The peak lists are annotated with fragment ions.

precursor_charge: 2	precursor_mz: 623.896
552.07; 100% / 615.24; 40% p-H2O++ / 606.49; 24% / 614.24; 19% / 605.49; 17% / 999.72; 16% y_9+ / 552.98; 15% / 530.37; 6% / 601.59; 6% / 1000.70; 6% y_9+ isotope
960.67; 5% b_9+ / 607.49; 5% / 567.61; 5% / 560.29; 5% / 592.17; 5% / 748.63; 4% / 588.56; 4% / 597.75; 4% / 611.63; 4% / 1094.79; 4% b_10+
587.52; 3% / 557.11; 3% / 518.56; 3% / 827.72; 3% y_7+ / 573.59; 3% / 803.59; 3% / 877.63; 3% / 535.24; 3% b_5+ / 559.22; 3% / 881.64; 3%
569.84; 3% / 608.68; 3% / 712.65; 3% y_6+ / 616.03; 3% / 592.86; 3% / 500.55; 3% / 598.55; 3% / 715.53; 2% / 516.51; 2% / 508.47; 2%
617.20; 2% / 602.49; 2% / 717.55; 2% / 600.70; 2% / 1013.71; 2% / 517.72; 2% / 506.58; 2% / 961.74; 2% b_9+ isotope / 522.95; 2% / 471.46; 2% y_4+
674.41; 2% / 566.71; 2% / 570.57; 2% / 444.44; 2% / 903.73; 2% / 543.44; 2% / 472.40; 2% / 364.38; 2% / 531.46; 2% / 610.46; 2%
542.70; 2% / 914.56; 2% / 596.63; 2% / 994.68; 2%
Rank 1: LK(+6.02)GDDLQAIK(+6.02)K(+6.02) (prob. 0.99)
Modified residues: a heavy SILAC label on K2, a heavy SILAC label on K10 and a heavy SILAC label on K11 | Calculated monoisotopic mass: 1245.7791 Da | Matched intensity: 21% | Cleavages seen: 6 of 10 | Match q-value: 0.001 | Taxon: Homo sapiens

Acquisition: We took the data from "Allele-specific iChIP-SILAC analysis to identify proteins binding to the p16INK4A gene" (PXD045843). The specimen is from Homo sapiens. SILAC heavy/light cells mixed, anti-FLAG iChIP, short SDS-PAGE cut into 6 gel pieces, in-gel trypsin digestion; nano-LC C18 reversed phase on LTQ Orbitrap Velos. The sample: strain: HCT116; material: cells; treatment: anti-FLAG immunoprecipitation (iChIP of p16INK4A locus). Enzyme: trypsin. Mass spectrometer: LTQ Orbitrap Velos. Fragmentation method: CID. Fragments were measured at unit resolution, so match them within 0.5 m/z.